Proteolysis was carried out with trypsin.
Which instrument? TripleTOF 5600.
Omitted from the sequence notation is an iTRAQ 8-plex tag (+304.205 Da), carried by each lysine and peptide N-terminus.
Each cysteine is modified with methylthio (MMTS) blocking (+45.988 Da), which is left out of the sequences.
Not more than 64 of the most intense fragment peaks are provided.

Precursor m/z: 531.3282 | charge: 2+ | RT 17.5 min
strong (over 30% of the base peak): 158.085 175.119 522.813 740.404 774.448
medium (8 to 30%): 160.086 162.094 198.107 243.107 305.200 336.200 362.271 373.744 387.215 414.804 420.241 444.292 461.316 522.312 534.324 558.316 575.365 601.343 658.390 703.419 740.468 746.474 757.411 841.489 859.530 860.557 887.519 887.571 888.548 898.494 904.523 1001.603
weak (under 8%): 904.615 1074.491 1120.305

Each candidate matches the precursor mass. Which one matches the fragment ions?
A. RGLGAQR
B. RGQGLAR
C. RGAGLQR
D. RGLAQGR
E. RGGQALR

E, peptide RGGQALR. b and y ions matched in the spectrum: 4 for A, 5 for B, 4 for C, 4 for D and 7 for E.

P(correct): 90%
Fragment annotation: y1 = 175.119 | b1 = 461.316 | prec-H2O^2 = 522.312 | prec-NH3^2 = 522.813 | b3 = 575.365 | y6 = 601.343 | b4 = 703.419 | b5-NH3 = 757.411 | b5 = 774.448 | b6 = 887.519